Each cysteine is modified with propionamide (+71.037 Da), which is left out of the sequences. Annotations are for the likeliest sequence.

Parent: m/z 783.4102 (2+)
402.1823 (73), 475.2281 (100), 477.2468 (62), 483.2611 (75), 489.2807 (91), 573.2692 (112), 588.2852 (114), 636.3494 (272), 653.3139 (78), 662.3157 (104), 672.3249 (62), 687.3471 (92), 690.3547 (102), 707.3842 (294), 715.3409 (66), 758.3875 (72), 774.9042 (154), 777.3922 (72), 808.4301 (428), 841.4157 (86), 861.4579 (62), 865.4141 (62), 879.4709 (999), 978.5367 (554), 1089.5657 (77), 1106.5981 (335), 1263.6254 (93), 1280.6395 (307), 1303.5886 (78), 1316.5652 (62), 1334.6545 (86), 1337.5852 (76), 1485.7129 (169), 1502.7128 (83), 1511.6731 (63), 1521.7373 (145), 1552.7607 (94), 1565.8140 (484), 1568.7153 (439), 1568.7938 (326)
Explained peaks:
ion	m/z
y4	489.2807
y5	636.3494
y6	707.3842
y7	808.4301
y8	879.4709
y9	978.5367
y10	1106.5981
y11	1280.6395
b5	588.2852
b6	687.3471
b7	758.3875
y6-NH3	690.3547
y8-H2O	861.4579
y10-NH3	1089.5657
y11-NH3	1263.6254
y12-NH3	1334.6545
b8-H2O	841.4157
precursor-NH3 2+	774.9042
precursor	1565.8140
int. CQV	402.1823
Top candidate: LTACQVATAFNLSR
Confidence: 99%
Formula: C67H112N20O21S
Monoisotopic mass: 1564.8032 Da
Explained intensity: 67%
Bond coverage: 8 of 13
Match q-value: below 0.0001
Species: Homo sapiens
Measured neutral mass: 1564.806 Da
Order not shown by the fragments: L1-A3, N11-R14

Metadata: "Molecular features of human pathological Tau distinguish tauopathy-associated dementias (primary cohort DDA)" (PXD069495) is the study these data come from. The sample comes from Homo sapiens. Pathological Tau was isolated from post-mortem brains of people with different tauopathies (Alzheimer disease, familial AD, chronic traumatic encephalopathy, corticobasal degeneration, Pick's disease, progressive supranuclear palsy, dementia with Lewy bodies) and healthy controls to map disease-specific post-translational modifications. This subset holds data-dependent acquisition runs of sarkosyl-insoluble Tau fractions from Alzheimer disease and chronic traumatic encephalopathy cases. Sample details: material: cerebral cortex; clinical group: chronic traumatic encephalopathy; extract: sarkosyl-insoluble fraction. enzyme=trypsin. Tandem mass spectra were obtained on timsTOF Pro.